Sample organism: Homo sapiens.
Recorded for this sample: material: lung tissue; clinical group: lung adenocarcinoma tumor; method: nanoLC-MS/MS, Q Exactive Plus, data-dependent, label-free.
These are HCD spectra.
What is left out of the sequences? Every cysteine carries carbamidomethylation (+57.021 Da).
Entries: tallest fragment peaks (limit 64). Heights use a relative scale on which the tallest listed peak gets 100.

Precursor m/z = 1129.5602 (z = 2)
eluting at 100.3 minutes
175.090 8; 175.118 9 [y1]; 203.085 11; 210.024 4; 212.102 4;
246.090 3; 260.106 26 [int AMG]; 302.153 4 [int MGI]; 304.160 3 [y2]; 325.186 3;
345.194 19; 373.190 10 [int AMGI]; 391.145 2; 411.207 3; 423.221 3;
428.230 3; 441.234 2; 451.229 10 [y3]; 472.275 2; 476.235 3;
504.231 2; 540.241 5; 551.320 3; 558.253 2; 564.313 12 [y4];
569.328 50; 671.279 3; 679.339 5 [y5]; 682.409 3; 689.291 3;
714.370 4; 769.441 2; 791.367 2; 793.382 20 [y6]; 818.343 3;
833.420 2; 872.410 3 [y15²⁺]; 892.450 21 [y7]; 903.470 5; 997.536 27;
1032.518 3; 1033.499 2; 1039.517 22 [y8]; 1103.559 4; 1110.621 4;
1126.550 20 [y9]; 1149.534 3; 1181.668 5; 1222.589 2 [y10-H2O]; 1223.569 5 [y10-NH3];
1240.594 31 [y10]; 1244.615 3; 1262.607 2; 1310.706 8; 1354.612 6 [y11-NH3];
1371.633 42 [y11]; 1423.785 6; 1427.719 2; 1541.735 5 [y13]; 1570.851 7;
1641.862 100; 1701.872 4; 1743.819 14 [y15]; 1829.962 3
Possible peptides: {"[Acetyl]-GISSKAMGIMNSFVNDIFER": 0.90}
Error: +8.3 ppm; Share of listed intensity explained: 44%; Measured neutral mass: 2257.106 Da